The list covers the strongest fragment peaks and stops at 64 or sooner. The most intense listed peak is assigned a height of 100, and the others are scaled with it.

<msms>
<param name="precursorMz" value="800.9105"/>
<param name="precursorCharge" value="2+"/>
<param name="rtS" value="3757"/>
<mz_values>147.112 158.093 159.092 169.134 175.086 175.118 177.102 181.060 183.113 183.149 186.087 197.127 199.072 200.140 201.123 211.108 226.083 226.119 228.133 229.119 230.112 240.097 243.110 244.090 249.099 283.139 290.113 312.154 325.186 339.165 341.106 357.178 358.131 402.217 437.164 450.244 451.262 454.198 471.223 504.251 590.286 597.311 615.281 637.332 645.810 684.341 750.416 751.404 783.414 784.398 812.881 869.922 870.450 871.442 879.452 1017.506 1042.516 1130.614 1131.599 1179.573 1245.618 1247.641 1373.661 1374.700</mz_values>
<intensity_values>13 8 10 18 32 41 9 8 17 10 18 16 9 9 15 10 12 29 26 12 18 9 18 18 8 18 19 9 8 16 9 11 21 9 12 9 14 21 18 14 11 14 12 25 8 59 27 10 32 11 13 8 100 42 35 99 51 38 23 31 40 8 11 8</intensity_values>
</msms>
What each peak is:
y1-NH3: 158.09
y1: 175.12
a2: 200.14
b2-NH3: 211.11
b2: 228.13
int. NQ: 243.11
int. QD: 244.09
b3-NH3: 339.17
int. QDL: 357.18
int. NQD: 358.13
y3: 450.24
b4-NH3: 454.20
b4: 471.22
y4: 597.31
y5: 684.34
y6: 783.41
y7: 870.45
y8: 1017.51
y10: 1245.62
y11: 1373.66
Proposed sequence: LNQDLFSVSFQFR (very strong, 99%)
Mods: none; Elemental formula: C74H109N19O21; Calculated mass: 1599.8045 Da; Precursor mass error: +1.2 ppm; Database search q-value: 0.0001; Protein's organism: Homo sapiens; Observed mass: 1599.806 Da
Further peaks fit a co-eluting peptide: ESSWPQGFGQLTQLGM(+15.99)EQHYELGEYIR/4 at m/z 800.62, with y3 451.26, y7 879.45, y8 1042.52, y9 1179.57

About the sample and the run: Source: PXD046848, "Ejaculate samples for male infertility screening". The sample was sourced from Homo sapiens. The study compares the proteome of whole ejaculate with the proteomes of seminal plasma and spermatozoa separated from the same ejaculate. The aim is to judge whether ejaculate can serve as a simple specimen for protein markers of male fertility. Semen came from three healthy normozoospermic fertile donors; each fraction was measured by label-free shotgun proteomics with technical replicate injections. Sample conditions: material: seminal plasma; clinical group: healthy normozoospermic fertile. enzyme=trypsin. The instrument in this experiment was Q Exactive HF.